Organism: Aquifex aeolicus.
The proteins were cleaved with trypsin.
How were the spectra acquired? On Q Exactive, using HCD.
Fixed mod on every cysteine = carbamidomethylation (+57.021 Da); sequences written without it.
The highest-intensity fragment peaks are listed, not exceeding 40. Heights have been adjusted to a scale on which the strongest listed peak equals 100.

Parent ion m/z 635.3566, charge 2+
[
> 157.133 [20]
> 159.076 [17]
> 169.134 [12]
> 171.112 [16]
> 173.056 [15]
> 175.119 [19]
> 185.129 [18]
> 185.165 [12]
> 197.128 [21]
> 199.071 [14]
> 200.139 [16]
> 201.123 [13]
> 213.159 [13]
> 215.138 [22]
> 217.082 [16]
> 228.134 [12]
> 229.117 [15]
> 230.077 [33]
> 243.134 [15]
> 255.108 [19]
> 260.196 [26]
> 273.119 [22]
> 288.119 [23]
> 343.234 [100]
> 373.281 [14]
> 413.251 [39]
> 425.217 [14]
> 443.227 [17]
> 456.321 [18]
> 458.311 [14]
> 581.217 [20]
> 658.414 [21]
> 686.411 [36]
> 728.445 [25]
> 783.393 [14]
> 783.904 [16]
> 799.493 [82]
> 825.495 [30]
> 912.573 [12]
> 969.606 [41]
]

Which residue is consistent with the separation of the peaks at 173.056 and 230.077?
Gap 57.021: glycine (G), residue mass 57.021.

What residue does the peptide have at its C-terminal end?
K, that is, lysine.

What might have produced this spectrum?
GDGAGILTEIPVK 99%

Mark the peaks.
173.056 is b2; 230.077 is b3; 343.234 is y3; 456.321 is y4; 686.411 is y6; 799.493 is y7; 912.573 is y8; 969.606 is y9